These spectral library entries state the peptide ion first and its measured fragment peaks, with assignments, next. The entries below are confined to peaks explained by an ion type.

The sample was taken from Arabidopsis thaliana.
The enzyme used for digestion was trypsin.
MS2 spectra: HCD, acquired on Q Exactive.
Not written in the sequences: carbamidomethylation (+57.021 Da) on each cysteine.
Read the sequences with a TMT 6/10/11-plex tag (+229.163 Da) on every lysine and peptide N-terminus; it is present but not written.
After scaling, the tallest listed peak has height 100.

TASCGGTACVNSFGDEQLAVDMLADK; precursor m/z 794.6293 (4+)
120.08 20 imm(F)
133.04 21 imm(C(cam))
202.08 9 int. NS
230.17 34 cleaved tag
286.14 8 int. AVD
376.27 62 y1
402.25 8 b2
489.29 11 b3
491.30 53 y2
562.34 100 y3
649.32 13 b4
675.42 32 y4
706.33 14 b5
763.36 20 b6
806.46 20 y5
836.42 7 a7
846.40 8 b7-H2O
864.40 30 b7
865.42 9 b7 isotope
921.49 27 y6
935.44 34 b8
1020.55 15 y7
1091.60 12 y8
1095.47 28 b9
1194.55 11 b10
Match probability: 99%

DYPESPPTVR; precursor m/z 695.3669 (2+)
136.08 25 imm(Y)
175.12 65 y1
230.17 73 cleaved tag
345.20 95 b1
480.27 39 a2
508.26 57 b2
552.31 27 y5-NH3
569.34 22 y5
587.30 20 b3-H2O
656.38 45 y6
686.35 19 precursor-H2O++
734.36 31 b4
793.40 13 a5
821.39 69 b5
882.47 76 y8
1045.53 100 y9
Match probability: 90%

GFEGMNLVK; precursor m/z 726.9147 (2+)
120.08 9 imm(F)
230.17 100 cleaved tag
287.19 17 b1
376.27 54 y1
406.26 12 a2
434.26 10 b2
475.34 15 y2
476.34 9 y2 isotope
535.30 8 a3
563.30 16 b3
588.43 7 y3
620.32 13 b4
702.47 9 y4
703.47 7 y4 isotope
751.36 8 b5
865.40 22 b6
978.50 12 b7
Match probability: 99%

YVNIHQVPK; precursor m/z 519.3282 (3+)
110.07 100 imm(H)
230.18 23 cleaved tag
237.17 3 y2++
266.13 6 int. HQ
376.29 19 y1
393.24 8 b1
428.76 9 b5++
473.34 77 y2
492.32 8 b2
492.79 10 b6++
572.41 10 y3
578.37 4 a3
606.36 56 b3
683.45 5 y4-NH3
691.45 17 a4
700.48 4 y4
719.45 46 b4
828.52 2 a5
856.52 6 b5
Match probability: 99%

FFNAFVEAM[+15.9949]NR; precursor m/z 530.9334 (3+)
120.08 100 imm(F)
175.12 8 y1
230.17 25 cleaved tag
272.14 5 y2-NH3
377.23 15 b1
443.23 13 y4-CH4SO
507.24 6 y4
524.30 13 b2
572.27 20 y5-CH4SO
610.36 6 a3
636.27 8 y5
637.28 5 y5 isotope
638.35 37 b3
671.34 15 y6-CH4SO
681.39 9 a4
709.38 24 b4
856.45 5 b5
Match probability: 99%

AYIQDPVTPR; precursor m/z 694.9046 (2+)
175.12 7 y1
230.17 92 cleaved tag
255.15 22 y2-NH3
272.18 11 y2
273.22 14 a1
298.18 8 int. PVT
301.21 25 b1
464.28 27 b2
569.35 100 y5
577.36 13 b3
705.42 9 b4
820.46 39 b5
Match probability: 99%